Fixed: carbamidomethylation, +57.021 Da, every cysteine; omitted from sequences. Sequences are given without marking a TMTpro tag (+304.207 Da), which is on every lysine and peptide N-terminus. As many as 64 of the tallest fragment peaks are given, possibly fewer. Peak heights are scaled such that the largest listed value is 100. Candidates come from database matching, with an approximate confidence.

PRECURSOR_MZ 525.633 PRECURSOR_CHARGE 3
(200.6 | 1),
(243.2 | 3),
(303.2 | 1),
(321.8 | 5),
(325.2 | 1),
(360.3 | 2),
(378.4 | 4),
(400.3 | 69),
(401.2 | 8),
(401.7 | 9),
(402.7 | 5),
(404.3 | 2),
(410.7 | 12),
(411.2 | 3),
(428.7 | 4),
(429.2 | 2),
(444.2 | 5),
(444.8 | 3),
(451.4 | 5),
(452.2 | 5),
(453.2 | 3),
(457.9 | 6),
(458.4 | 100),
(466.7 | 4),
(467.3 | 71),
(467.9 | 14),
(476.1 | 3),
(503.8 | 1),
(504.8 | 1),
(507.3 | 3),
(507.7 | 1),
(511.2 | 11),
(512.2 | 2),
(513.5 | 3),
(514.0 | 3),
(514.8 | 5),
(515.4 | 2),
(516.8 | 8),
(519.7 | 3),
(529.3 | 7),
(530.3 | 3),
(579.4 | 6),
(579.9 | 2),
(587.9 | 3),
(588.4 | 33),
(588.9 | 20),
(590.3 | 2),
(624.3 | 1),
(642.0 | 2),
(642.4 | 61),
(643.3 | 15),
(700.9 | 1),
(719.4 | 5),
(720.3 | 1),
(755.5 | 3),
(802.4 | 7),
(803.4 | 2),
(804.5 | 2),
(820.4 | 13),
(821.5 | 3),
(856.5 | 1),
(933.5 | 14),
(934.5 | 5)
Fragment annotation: 303.2: y3, 321.8: y6++, 378.4: y7++, 400.3: y4, 401.2: y4 M+1, 404.3: b1, 410.7: b4++, 428.7: y8++, 458.4: b5-H2O++, 467.3: b5++, 511.2: y5-H2O, 529.3: y5, 579.4: b7-H2O++, 588.4: b7++, 642.4: y6, 643.3: y6 M+1, 719.4: b3, 720.3: b3 M+1, 755.5: y7, 802.4: b4-H2O, 803.4: b4-H2O M+1, 820.4: b4, 821.5: b4 M+1, 856.5: y8, 933.5: b5, 934.5: b5 M+1
Matches:
#1 VWETLLEPGAR	99%
PTMs: only the fixed ones
Formula: C66[13C]7H116N16[15N]2O20
Theoretical neutral mass: 1573.8789 Da
Share of listed intensity explained: 76%
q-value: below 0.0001
From protein: Cupin type-2 domain-containing protein (KY5_0514, A0A291Q1Q9)
Position in protein: 53-63
Measured neutral mass: 1573.877 Da

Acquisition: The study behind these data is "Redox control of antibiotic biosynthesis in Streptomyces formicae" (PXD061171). The sample was sourced from Streptomyces formicae. The sample: material: whole-cell biomass; medium: SFM agar; time: 5 days growth. The proteins were cleaved with trypsin. The spectra come from Orbitrap Eclipse, and fragmentation was by CID. Low-resolution MS/MS; allow 0.5 m/z on fragment masses.